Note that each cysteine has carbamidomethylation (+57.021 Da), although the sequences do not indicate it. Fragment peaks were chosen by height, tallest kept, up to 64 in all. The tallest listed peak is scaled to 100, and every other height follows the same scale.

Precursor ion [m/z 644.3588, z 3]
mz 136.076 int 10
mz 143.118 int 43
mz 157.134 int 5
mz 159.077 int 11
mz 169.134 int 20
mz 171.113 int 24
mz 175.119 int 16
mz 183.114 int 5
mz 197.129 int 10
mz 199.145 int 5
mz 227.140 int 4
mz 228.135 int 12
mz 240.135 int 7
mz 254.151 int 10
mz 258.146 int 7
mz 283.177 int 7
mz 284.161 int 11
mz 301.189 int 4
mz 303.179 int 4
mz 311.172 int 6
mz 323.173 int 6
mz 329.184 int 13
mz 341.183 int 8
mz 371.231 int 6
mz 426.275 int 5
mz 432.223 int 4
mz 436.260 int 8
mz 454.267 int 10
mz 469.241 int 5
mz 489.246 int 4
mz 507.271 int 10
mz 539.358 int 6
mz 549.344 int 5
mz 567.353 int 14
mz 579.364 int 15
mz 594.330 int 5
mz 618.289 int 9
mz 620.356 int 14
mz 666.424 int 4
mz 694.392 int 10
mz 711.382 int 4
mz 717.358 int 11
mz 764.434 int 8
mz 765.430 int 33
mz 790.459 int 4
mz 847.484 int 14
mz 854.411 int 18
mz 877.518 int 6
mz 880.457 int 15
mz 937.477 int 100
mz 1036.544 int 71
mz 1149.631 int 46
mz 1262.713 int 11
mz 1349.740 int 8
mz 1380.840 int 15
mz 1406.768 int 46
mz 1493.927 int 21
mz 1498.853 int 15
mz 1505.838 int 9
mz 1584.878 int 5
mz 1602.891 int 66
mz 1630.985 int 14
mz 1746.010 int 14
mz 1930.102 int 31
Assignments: y(1) +R at 175.119, y(4) +YIK at 579.364, y(5) +D at 694.392, y(6) +A at 765.430, y(7) +D at 880.457, y(8) +G at 937.477, y(8)^2 at 469.241, y(9) +V at 1036.544, y(10) +L at 1149.631, y(11) +L at 1262.713, y(12) +S at 1349.740, y(13) +G at 1406.768, y(14) +V at 1505.838, y(15) +P at 1602.891, b(2) +GL at 171.113, b(3) +G at 228.135, b(4) +T at 329.184, y(15)-H2O at 1584.878, b(4)-H2O at 311.172, b(9)-H2O at 764.434, b(10)-H2O at 877.518, a(2) at 143.118, a(4) at 301.189, int GT at 159.077, int PV-CO at 169.134, int PV at 197.129, int GSL-H2O at 240.135, int PVG at 254.151, int GSL at 258.146, int PVGS at 341.183, int GSLL at 371.231, int PVGSL at 454.267, int PVGSLL at 567.353, imm Y at 136.076
Candidate: GLGTPVGSLLVGDADYIKR
Reliability: secure, 99%
Close rivals: nothing close
Mods: none | Molecular formula: C86H143N23O27 | Mass error: +1.1 ppm | Backbone bonds with an ion: 15 of 18 | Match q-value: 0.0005 | Taxon: Enterobacter cloacae | Neutral mass: 1930.055 Da

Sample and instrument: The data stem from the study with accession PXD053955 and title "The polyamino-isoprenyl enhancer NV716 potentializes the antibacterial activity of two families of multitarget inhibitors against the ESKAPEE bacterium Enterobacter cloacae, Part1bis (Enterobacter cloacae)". The origin of the sample is Enterobacter cloacae. Experimental condition: strain: ATCC 23355; material: cell lysate; extract: streptavidin enrichment of click-labelled proteins. Proteolysis: trypsin. Acquisition instrument: Q Exactive Plus. The peak lists were processed by MaxQuant, which moves fragments of known charge to their 1+ m/z.